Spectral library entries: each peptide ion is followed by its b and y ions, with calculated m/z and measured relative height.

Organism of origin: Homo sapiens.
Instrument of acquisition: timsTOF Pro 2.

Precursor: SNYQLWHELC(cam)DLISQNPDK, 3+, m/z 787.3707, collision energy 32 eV
359.193=36 [y3]
365.146=57 [b3]
401.209=87 [y7++]
457.751=25 [y8++]
465.217=26 [b7++]
473.235=42 [y4]
493.204=31 [b4]
529.738=53 [b8++]
586.280=91 [b9++]
601.294=52 [y5]
606.288=31 [b5]
666.296=37 [b10++]
688.326=100 [y6]
723.809=36 [b11++]
784.872=47 [y13++]
801.410=56 [y7]
836.893=23 [b13++]
877.912=64 [y14++]
914.494=25 [y8]
934.454=48 [y15++]
1029.521=24 [y9]
1058.469=35 [b8]
1080.015=56 [y17++]
1189.552=26 [y10]
1446.611=4 [b11]
1559.695=12 [b12]

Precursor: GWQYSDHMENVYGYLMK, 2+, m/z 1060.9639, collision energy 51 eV
391.237=86 [y3]
535.230=16 [b4]
554.301=43 [y4]
611.322=100 [y5]
874.348=10 [b7]
1005.388=32 [b8]
1116.539=44 [y9]
1134.431=14 [b9]
1247.580=39 [y10]
1248.474=42 [b10]
1347.542=12 [b11]

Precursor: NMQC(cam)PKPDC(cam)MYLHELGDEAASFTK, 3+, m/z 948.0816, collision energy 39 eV
374.149=80 [b3]
482.261=33 [y4]
534.180=95 [b4]
624.335=41 [y6]
652.810=70 [y12++]
753.378=32 [y7]
902.867=49 [b14++]
925.426=30 [y9]
959.409=100 [b15++]
1038.510=49 [y10]
1155.032=52 [y20++]
1167.553=45 [y11]
1180.992=64 [b20++]

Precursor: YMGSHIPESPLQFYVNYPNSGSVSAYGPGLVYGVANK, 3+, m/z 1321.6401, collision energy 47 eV
261.156=29 [y2]
332.193=36 [y3]
431.261=14 [y4]
488.283=40 [y5]
576.224=13 [b5]
619.332=42 [y12++]
651.346=54 [y6]
670.819=40 [b12++]
689.308=63 [b6]
698.367=16 [y14++]
744.353=42 [b13++]
750.414=59 [y7]
819.928=27 [y17++]
825.885=20 [b14++]
863.444=15 [y18++]
863.499=22 [y8]
875.419=33 [b15++]
915.403=14 [b8]
920.520=19 [y9]
932.440=24 [b16++]
968.992=64 [y20++]
1002.435=44 [b9]
1013.972=24 [b17++]
1017.573=20 [y10]
1050.523=35 [y21++]
1062.498=13 [b18++]
1074.594=100 [y11]
1099.488=33 [b10]
1107.545=22 [y22++]
1157.079=21 [y23++]
1163.036=16 [b20++]
1191.547=57 [b21++]
1212.572=13 [b11]
1235.063=35 [b22++]
1237.658=30 [y12]
1238.611=27 [y24++]
1284.597=20 [b23++]
1308.695=20 [y13]
1312.145=23 [y25++]
1328.113=21 [b24++]
1340.630=12 [b12]
1363.631=66 [b25++]
1395.727=13 [y14]
1473.674=39 [b27++]
1481.243=30 [y28++]
1487.699=10 [b13]
1494.795=3 [y15]
1637.806=23 [y31++]
1650.762=8 [b14]

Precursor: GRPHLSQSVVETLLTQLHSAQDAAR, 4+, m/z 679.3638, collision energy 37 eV
317.193=39 [y3]
324.682=46 [b6++]
388.712=31 [b7++]
432.220=33 [y4]
432.228=14 [b8++]
448.242=49 [b4]
481.762=49 [b9++]
484.749=40 [y9++]
531.296=30 [b10++]
548.778=27 [y10++]
560.279=21 [y5]
561.326=27 [b5]
599.302=49 [y11++]
631.316=36 [y6]
646.341=30 [b12++]
648.358=56 [b6]
655.844=100 [y12++]
702.883=22 [b13++]
712.386=29 [y13++]
718.348=22 [y7]
762.910=30 [y14++]
776.416=37 [b7]
827.431=28 [y15++]
855.407=48 [y8]
863.448=21 [b8]
876.966=35 [y16++]
926.500=28 [y17++]
930.521=41 [b17++]
962.517=24 [b9]
968.491=12 [y9]
1042.566=27 [b19++]
1061.585=18 [b10]
1096.549=11 [y10]
1190.628=28 [b11]
1197.597=20 [y11]
1199.627=26 [b22++]
1310.681=22 [y12]

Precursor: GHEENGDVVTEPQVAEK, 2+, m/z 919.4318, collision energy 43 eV
624.237=96 [b6]
671.372=77 [y6]
739.264=42 [b7]
838.333=81 [b8]
901.463=40 [y8]
937.401=100 [b9]
1000.531=80 [y9]
1038.449=38 [b10]
1167.491=53 [b11]
1271.648=13 [y12]
1643.776=18 [y15]

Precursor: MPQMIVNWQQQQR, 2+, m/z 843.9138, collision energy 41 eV
303.178=38 [y2]
357.159=71 [b3]
431.236=39 [y3]
488.200=68 [b4]
559.295=43 [y4]
601.284=35 [b5]
687.353=8 [y5]
700.352=64 [b6]
814.395=29 [b7]
873.433=39 [y6]
987.476=100 [y7]
1000.474=33 [b8]
1086.544=74 [y8]
1199.628=7 [y9]
1330.668=29 [y10]
1458.727=28 [y11]